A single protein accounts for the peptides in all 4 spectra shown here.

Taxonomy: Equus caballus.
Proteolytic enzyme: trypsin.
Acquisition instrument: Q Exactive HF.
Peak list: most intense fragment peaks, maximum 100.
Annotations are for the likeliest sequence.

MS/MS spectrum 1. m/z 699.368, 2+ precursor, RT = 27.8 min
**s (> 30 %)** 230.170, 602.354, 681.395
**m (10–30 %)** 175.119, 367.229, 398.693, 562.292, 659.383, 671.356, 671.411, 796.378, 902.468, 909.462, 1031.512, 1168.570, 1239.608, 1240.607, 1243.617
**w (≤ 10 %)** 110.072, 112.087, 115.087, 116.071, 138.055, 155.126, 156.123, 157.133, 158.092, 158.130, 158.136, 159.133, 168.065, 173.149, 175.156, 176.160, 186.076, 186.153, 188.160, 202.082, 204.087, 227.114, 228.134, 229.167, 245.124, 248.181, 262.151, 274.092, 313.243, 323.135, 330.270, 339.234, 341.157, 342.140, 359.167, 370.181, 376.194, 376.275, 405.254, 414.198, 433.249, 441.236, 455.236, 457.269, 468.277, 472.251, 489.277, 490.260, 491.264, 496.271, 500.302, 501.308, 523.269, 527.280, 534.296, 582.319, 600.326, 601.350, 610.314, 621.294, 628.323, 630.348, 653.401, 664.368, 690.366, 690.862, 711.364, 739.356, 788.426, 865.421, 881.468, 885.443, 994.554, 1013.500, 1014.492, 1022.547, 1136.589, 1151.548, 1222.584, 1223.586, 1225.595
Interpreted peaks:
whole tag 230.170
b(1) 367.229
b(5)++ 398.693
y(1) 175.119
b(6) 909.462
y(6) 659.383
y(9) 1031.512
b(5) 796.378
y(8) 902.468
a(1) 339.234
b(2) 496.271
imm H 110.072
a(6) 881.468
y(3)-NH3 359.167
y(2)-NH3 245.124
precursor-NH3++ 690.862
y(1)-NH3 158.092
b(4) 739.356
b(7) 1022.547
y(2) 262.151
b(3) 610.314
y(3) 376.194
a(4) 711.364
y(7) 788.426
y(8)-NH3 885.443
precursor-H2O++ 690.366
a(2) 468.277
b(6)++ 455.236
imm R-NH3 112.087
b(8) 1136.589
y(4) 489.277
y(9)-NH3 1014.492
y(9)-H2O 1013.500
int(NEGL) 414.198
a(3) 582.319
y(4)-NH3 472.251
a(7) 994.554
First choice: [TMT6plex]-HENEGLINSR (prob. 0.99)

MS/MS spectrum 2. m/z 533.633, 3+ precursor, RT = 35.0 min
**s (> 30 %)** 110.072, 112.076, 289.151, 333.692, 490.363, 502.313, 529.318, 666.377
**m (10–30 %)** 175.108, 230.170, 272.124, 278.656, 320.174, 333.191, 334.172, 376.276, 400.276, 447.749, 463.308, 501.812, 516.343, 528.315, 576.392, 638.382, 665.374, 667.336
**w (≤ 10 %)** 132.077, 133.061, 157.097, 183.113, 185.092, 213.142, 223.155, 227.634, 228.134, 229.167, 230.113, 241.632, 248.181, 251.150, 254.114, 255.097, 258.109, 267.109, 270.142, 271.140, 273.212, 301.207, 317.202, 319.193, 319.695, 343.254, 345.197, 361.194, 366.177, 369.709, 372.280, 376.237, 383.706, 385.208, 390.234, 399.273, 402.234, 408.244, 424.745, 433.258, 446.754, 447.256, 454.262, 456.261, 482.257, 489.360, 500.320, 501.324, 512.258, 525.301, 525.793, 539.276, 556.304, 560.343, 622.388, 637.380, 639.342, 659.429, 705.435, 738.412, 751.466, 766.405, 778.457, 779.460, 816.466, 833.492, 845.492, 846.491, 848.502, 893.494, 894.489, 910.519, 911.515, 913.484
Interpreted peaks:
imm H 110.072
whole tag 230.170
y(2) 463.308
b(4)++ 334.172
y(1) 376.276
y(3) 576.392
b(4) 667.336
y(4) 705.435
b(3) 539.276
b(2) 482.257
b(1) 345.197
b(2)++ 241.632
b(5)++ 383.706
y(5)-NH3 816.466
b(7)++ 512.258
b(5) 766.405
a(4) 639.342
b(3)++ 270.142
y(5) 833.492
y(2)-H2O++ 223.155
y(5)-H2O++ 408.244
a(5) 738.412
a(2) 454.262
a(1) 317.202
First choice: [TMT6plex]-DHGQVQELSK[TMT6plex] (prob. 0.99)

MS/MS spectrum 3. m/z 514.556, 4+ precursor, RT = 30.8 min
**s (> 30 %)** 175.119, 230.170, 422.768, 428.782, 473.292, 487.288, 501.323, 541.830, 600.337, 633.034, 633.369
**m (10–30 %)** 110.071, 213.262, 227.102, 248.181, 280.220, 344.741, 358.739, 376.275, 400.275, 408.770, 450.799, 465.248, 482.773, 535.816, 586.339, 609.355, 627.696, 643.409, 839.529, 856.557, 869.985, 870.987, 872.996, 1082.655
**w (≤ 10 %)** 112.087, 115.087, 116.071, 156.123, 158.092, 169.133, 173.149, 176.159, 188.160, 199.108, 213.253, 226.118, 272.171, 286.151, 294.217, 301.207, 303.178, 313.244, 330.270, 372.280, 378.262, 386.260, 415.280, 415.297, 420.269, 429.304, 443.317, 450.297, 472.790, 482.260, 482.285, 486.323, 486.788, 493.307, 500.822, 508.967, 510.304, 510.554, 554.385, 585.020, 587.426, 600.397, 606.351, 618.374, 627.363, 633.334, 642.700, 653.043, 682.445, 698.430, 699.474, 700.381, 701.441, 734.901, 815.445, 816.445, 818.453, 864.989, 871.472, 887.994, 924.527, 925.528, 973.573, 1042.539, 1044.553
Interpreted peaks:
y(5)++ 428.782
b(4)++ 487.288
b(6)++ 600.337
whole tag 230.170
y(1) 175.119
y(7)++ 541.830
b(3)++ 422.768
b(2)++ 358.739
int(EP) 227.102
y(5) 856.557
y(7) 1082.655
y(5)-NH3 839.529
y(3)-NH3 643.409
b(5)++ 535.816
int(K[TMT6plex]Q) 486.323
b(4) 973.573
y(1)-NH3 158.092
imm R-NH3 112.087
b(9)+++ 585.020
y(10)++ 734.901
y(5)-NH3++ 420.269
precursor-NH3++++ 510.304
precursor-NH3++++ iso1 510.554
y(2) 303.178
b(1)++ 294.217
int(EP-CO) 199.108
y(6)++ 493.307
int(PVK[TMT6plex]) 554.385
int(PVK[TMT6plex]Q) 682.445
y(2)-NH3 286.151
b(1) 587.426
y(8)++ 606.351
First choice: [TMT6plex]-K[TMT6plex]EQEPEPVK[TMT6plex]QR (prob. 0.99)

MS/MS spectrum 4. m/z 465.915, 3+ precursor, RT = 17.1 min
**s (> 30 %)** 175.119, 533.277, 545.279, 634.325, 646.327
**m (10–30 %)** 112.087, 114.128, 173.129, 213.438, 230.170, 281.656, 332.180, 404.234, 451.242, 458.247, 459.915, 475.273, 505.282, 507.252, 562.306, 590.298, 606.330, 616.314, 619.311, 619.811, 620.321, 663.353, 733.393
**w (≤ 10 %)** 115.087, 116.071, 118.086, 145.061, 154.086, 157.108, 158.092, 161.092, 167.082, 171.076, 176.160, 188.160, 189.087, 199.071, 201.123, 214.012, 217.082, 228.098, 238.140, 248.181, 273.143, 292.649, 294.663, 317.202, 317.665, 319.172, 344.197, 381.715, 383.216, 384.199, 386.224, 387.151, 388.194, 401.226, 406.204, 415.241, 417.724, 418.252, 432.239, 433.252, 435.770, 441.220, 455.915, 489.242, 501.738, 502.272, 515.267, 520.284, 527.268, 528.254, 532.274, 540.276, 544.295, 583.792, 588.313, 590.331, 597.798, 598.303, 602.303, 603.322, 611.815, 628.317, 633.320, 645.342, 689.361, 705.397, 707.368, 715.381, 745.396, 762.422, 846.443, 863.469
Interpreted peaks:
b(4) 634.325
b(3) 533.277
y(1) 175.119
y(6)-NH3 646.327
y(5)-NH3 545.279
b(4)-H2O 616.314
b(2) 404.234
y(5) 562.306
y(6) 663.353
y(4)-NH3 458.247
a(4) 606.330
imm R-NH3 112.087
b(5) 733.393
whole tag 230.170
y(4) 475.273
y(6)++ 332.180
a(3) 505.282
y(5)++ 281.656
precursor-H2O+++ 459.915
int(TV-CO) 173.129
y(8)++ 432.239
a(5) 705.397
b(1) 317.202
y(10)++ 540.276
int(TS) 189.087
y(8)-NH3 846.443
b(2)-H2O 386.224
y(7)-NH3 745.396
int(TS-CO) 161.092
int(SGSR) 388.194
y(5)-H2O 544.295
y(1)-NH3 158.092
int(SE) 217.082
b(3)-H2O 515.267
y(6)-H2O 645.342
y(3)-NH3 401.226
int(TV) 201.123
y(1)-H2O 157.108
b(5)-H2O 715.381
y(7)++ 381.715
y(3) 418.252
int(TS-H2O) 171.076
y(4)++ 238.140
int(SG) 145.061
int(SE-H2O) 199.071
y(8) 863.469
y(5)-NH3++ 273.143
y(7) 762.422
First choice: [TMT6plex]-SSETVTSGSRR (prob. 0.99)

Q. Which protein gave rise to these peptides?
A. Protein phosphatase 1 regulatory subunit 3A (PPP1R3A, A0A5F5Q4B8).

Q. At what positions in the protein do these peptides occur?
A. KEQEPEPVKQR (236-246), DHGQVQELSK (912-921), SSETVTSGSRR (1010-1020), HENEGLINSR (1057-1066).

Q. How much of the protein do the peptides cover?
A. Coverage 4% (42/1152 residues).